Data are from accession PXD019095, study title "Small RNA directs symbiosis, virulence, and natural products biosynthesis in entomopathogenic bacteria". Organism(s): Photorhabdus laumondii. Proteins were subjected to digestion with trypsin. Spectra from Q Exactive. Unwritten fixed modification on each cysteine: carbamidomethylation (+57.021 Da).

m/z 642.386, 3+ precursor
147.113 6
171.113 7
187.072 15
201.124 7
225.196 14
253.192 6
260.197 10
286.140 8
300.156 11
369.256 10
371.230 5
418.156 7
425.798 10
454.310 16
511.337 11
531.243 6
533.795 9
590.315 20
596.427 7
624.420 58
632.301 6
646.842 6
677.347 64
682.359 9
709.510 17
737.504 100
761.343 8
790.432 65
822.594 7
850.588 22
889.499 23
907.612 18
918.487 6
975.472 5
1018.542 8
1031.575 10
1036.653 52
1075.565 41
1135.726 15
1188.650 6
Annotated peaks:
* 147.113 = y1 +K
* 260.197 = y2 +L
* 590.315 = y5 +SNE
* 677.347 = y6 +S
* 790.432 = y7 +I
* 889.499 = y8 +V
* 1018.542 = y9 +E
* 1075.565 = y10 +G
* 1188.650 = y11 +L
* 454.310 = b4
* 511.337 = b5 +G
* 624.420 = b6 +L
* 737.504 = b7 +L
* 369.256 = b7²⁺
* 850.588 = b8 +L
* 425.798 = b8²⁺
* 907.612 = b9 +G
* 1036.653 = b10 +E
* 1135.726 = b11 +V
* 371.230 = y3-H2O
* 596.427 = a6
* 709.510 = a7
* 822.594 = a8
* 171.113 = GL internal
* 187.072 = GE internal
* 201.124 = IS internal
* 286.140 = GEV internal
* 300.156 = LGE internal
* 418.156 = SSNE internal
First choice: RVVVGLLLGEVISSNELK
Match probability: 0.99
PTMs: none
Monoisotopic mass: 1924.1357 Da
Backbone bonds with an ion: 12 of 17
Organism: Photorhabdus laumondii